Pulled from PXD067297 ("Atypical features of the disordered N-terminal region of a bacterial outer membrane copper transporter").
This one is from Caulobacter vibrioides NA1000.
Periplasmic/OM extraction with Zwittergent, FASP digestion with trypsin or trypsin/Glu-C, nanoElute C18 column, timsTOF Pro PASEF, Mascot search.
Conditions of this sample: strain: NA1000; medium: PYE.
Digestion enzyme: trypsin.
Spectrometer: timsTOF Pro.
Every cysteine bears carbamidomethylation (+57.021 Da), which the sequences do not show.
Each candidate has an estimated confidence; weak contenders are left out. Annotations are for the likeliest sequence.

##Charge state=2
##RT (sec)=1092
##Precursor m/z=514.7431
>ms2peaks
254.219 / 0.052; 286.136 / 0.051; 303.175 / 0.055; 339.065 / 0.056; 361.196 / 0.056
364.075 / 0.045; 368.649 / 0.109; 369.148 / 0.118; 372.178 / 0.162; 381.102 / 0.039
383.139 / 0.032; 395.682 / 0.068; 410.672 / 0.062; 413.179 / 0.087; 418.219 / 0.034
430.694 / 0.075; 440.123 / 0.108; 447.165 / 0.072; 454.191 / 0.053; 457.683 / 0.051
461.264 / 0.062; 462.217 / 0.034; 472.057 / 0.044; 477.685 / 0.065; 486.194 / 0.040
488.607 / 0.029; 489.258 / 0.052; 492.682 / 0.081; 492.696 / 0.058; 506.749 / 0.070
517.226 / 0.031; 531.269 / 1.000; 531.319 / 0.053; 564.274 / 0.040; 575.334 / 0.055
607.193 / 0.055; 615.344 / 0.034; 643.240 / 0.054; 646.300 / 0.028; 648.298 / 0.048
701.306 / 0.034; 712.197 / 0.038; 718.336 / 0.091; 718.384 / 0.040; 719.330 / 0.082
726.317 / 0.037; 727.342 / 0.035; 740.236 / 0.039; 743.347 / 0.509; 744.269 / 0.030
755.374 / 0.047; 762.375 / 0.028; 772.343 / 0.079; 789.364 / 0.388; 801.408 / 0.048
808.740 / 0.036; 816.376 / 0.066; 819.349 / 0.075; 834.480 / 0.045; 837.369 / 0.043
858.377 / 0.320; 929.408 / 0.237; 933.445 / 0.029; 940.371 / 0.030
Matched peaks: 286.136 b3, 372.178 y6^2, 531.269 y4, 646.300 y5, 726.317 y6-NH3, 743.347 y6, 858.377 y7, 929.408 y8
Likeliest peptide: VADPDPQMR (prob. 0.99)
Mods: none
Formula: C42H69N13O15S
Precursor error: -3.9 ppm
Matched intensity: 41%
From protein: Sensor protein DivL (divL, Q9RQQ9)
Position in protein: 475-483
Taxon: Caulobacter vibrioides
Order not fixed by the main ion series: P6-R9